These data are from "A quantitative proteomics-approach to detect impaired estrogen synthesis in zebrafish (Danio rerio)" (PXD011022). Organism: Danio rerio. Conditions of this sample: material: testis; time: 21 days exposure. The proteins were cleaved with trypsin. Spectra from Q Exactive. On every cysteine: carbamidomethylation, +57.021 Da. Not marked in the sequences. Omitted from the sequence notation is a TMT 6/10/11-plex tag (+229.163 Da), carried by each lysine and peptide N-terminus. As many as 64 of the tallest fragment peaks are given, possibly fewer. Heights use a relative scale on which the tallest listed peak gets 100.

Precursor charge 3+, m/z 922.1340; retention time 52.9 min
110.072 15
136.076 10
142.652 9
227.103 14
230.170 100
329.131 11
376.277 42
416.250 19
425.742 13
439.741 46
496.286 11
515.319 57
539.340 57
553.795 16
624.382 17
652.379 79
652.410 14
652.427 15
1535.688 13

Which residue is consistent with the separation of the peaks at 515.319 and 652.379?
The residue matching the gap of 137.060 is histidine (H), residue mass 137.059.

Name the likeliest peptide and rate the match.
WVHPEIDNPEYTADSEIYK
Chance of being right: 0.99
Alternative assignments: none

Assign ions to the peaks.
230.170 is cleaved tag | 652.379 is b3 | 515.319 is b2 | 539.340 is y2 | 439.741 is b5^2 | 376.277 is y1 | 416.250 is b1 | 624.382 is a3 | 553.795 is b7^2 | 652.427 is y3 | 110.072 is Imm-H | 227.103 is internal-PE | 496.286 is b6^2 | 136.076 is Imm-Y

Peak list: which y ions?
y1, y2 and y3.

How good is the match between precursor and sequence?
The theoretical value, m/z 922.1339, yields a relative error of +0.1 ppm.

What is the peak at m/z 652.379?
The signal at m/z 652.379 is annotated b3: the first 3 residues (WVH), charge 1+.

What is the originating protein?
Calreticulin (calr, F1Q8W8), residues 290 to 308; the same sequence is also encoded elsewhere (other genes: 1).